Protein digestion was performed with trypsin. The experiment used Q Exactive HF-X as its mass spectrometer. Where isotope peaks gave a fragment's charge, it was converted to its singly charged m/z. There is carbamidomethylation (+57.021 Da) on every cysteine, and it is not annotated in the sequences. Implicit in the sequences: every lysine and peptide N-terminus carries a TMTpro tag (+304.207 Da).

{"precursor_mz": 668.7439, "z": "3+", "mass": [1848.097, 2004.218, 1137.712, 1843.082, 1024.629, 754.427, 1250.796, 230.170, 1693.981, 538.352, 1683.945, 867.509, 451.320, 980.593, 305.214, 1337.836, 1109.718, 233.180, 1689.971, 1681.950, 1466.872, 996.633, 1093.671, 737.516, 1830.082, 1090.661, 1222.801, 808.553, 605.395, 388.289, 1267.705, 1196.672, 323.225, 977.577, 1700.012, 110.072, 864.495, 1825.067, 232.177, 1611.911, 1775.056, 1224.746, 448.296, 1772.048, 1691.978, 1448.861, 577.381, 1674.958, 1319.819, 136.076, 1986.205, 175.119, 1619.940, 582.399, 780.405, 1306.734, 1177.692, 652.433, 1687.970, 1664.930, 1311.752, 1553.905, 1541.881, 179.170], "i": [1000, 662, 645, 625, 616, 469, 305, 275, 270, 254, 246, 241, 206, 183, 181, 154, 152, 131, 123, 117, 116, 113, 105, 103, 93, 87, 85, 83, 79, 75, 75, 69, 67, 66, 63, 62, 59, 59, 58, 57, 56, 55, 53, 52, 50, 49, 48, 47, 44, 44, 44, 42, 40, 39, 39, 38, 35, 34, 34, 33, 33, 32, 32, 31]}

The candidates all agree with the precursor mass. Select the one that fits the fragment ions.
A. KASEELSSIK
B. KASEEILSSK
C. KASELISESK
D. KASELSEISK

KASELISESK, listed as C. Matched fragment ions of the b and y series: 9 for A, 11 for B, 16 for C and 14 for D.

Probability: 99%
Fragment assignments:
cleaved tag	305.214
b3²⁺	448.296
y1	451.320
y2	538.352
b1	737.516
y4	754.427
b2	808.553
y5	867.509
y6	980.593
a4	996.633
b4	1024.629
a5	1109.718
b5	1137.712
y8	1196.672
a6	1222.801
b6	1250.796
y9	1267.705
b7-H2O	1319.819
b7	1337.836
b8-H2O	1448.861
b8	1466.872
b9	1553.905
prec	2004.218